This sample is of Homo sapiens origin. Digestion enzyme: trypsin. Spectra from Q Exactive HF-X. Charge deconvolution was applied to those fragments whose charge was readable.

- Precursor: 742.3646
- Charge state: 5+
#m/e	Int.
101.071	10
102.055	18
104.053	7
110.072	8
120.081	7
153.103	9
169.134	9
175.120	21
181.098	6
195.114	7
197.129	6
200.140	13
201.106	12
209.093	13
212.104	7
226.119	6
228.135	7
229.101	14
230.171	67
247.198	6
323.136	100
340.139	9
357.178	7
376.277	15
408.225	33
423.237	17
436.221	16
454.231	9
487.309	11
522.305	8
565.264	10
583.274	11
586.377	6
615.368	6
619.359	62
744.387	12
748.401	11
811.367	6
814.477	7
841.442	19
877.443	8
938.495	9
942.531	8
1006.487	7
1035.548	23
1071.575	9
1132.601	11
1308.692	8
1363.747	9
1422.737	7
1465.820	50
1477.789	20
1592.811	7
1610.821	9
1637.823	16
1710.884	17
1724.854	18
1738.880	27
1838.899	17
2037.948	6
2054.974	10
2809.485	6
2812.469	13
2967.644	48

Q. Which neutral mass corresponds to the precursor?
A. 3706.787 Da, which is the difference m/z − 1.00728 multiplied by 5.

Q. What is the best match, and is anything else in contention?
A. EPNLEPMVEK(+229.16)QESENSC(+57.02)NK(+229.16)EEEPVFTR
Probability correct: 0.99
Could also be: none found

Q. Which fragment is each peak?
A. imm(Q) (101.071), a1 (102.055), imm(M) (104.053), imm(F) (120.081), int. PV-CO (169.134), y1 (175.120), int. PV (197.129), int. NL-CO (200.140), int. PM-CO (201.106), b2-H2O (209.093), int. PN (212.104), int. NL (228.135), int. PM (229.101), intact tag (230.171), b3-H2O (323.136), int. NLE (357.178), y3 (423.237), b4-H2O (436.221), b4 (454.231), int. EK(+229.16) (487.309), y4 (522.305), b5-H2O (565.264), b5 (583.274), int. VEK(+229.16) (586.377), int. EK(+229.16)Q (615.368), y5 (619.359), y6 (748.401), b7 (811.367), int. PMVEK(+229.16) (814.477), y7 (877.443), int. PMVEK(+229.16)Q (942.531), y8 (1006.487), y9 (1363.747), y10 (1477.789), y11 (1637.823), y12 (1724.854), y13 (1838.899), y15-NH3 (2037.948), y15 (2054.974)

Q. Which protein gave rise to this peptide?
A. Protein PRRC2C (PRRC2C, Q9Y520), residues 604 to 630.

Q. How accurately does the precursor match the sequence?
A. The calculated m/z equals 742.3645; accordingly, the error equals +0.2 ppm.

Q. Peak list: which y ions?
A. y1, y3, y4, y5, y6, y7, y8, y9, y10, y11, y12, y13 and y15.